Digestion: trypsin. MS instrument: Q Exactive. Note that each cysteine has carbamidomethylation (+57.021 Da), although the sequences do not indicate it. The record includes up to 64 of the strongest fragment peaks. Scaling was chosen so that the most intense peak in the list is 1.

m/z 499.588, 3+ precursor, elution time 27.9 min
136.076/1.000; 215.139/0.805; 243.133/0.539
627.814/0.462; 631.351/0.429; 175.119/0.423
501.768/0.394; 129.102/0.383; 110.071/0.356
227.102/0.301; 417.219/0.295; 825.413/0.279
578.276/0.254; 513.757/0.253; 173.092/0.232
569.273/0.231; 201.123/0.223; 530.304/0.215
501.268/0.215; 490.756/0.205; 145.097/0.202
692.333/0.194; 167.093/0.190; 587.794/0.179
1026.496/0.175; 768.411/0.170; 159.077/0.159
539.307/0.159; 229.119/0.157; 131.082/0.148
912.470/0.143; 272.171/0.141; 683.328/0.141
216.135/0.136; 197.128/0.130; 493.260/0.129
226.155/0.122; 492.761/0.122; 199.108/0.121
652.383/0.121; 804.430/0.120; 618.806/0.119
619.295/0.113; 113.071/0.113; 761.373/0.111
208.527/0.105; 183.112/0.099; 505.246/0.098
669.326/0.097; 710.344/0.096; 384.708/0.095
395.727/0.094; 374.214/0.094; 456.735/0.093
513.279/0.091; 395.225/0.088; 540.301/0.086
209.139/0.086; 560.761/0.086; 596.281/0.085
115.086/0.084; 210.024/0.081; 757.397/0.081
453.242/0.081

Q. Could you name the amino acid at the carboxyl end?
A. Arginine, written R.

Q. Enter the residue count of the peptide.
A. Length: 14 residues.

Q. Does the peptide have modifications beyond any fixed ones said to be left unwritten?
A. None.

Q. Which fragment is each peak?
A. 110.071 -> immonium H, 175.119 -> y1, 201.123 -> EV-CO internal, 215.139 -> a2, 229.119 -> EV internal, 243.133 -> b2, 384.708 -> y7^2, 417.219 -> y4, 456.735 -> y9^2, 505.246 -> y10-NH3^2, 513.279 -> y5-NH3, 513.757 -> y10^2, 530.304 -> y5, 560.761 -> b11-NH3^2, 578.276 -> y11^2, 618.806 -> y12-H2O^2, 619.295 -> y12-NH3^2, 627.814 -> y12^2, 631.351 -> y6, 683.328 -> y13-H2O^2, 692.333 -> y13^2, 768.411 -> y7, 912.470 -> y9

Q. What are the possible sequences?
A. LEVENSGHTIGNAR, 99%

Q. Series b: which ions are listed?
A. b2.

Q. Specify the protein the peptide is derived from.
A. Phenylacetaldehyde dehydrogenase (RAM_09180, A0A9R0NTF2), residues 70 to 83.